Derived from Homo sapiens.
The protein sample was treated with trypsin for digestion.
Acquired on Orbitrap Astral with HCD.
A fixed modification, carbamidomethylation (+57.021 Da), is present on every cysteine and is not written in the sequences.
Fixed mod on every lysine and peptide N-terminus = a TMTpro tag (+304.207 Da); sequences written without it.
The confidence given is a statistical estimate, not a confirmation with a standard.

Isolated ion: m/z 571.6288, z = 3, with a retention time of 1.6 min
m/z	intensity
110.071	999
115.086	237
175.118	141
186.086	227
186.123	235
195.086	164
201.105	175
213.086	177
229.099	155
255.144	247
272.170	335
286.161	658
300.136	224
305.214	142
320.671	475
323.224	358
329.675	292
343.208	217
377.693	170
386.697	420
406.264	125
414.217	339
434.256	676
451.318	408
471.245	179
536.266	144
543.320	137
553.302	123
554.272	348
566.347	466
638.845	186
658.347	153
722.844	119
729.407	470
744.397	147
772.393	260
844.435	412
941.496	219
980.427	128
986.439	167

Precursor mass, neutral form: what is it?
1711.865 Da, where the mass equals 3 times (m/z − 1.00728).

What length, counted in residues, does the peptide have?
9 residues long.

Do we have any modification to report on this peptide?
Yes, the peptide carries deamidation on N6.

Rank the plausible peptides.
EHSNPN[+0.9840]YDK, probability 0.99

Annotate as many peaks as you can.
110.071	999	H immonium
115.086	237	unknown
175.118	141	unknown
186.086	227	unknown
186.123	235	unknown
195.086	164	unknown
201.105	175	unknown
213.086	177	int(PN[+0.9840])
229.099	155	unknown
255.144	247	unknown
272.170	335	unknown
286.161	658	b2²⁺
300.136	224	unknown
305.214	142	tag ion
320.671	475	b3-H2O²⁺
323.224	358	unknown
329.675	292	b3²⁺
343.208	217	unknown
377.693	170	b4-H2O²⁺
386.697	420	b4²⁺
406.264	125	a1
414.217	339	unknown
434.256	676	b1
451.318	408	y1
471.245	179	y5²⁺
536.266	144	unknown
543.320	137	a2
553.302	123	b2-H2O
554.272	348	unknown
566.347	466	y2
638.845	186	unknown
658.347	153	b3
722.844	119	unknown
729.407	470	y3
744.397	147	a4
772.393	260	b4
844.435	412	y4
941.496	219	y5
980.427	128	unknown
986.439	167	unknown

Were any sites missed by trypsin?
Zero missed sites.